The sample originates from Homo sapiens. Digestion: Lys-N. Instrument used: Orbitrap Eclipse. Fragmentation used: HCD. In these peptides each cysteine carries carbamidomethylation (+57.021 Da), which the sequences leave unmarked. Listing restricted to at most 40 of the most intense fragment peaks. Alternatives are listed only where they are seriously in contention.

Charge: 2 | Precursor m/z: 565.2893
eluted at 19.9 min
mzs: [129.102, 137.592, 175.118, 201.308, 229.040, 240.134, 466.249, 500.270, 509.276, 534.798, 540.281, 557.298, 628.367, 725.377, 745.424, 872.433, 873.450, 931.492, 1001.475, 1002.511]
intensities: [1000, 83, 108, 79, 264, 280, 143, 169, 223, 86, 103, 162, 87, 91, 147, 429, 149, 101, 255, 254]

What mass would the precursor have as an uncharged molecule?
Evaluating 2 × (m/z − 1.00728) gives 1128.564 Da.

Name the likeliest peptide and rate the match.
KEFNAEVHR
Estimated confidence: 0.99
Could also be: none

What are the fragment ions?
| m/z | ion |
|---|---|
| 175.118 | y1 |
| 240.134 | b2-H2O |
| 540.281 | y4 |
| 872.433 | y7 |
| 1001.475 | y8 |

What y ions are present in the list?
y1, y4, y7 and y8.

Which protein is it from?
Large ribosomal subunit protein uL18 (RPL5, P46777), residues 188 to 196.

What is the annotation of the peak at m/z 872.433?
m/z 872.433 is identified as y7, representing the last 7 residues (FNAEVHR), charge 1+.

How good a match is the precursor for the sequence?
By calculation the m/z is 565.2911, which means an error of -3.1 ppm.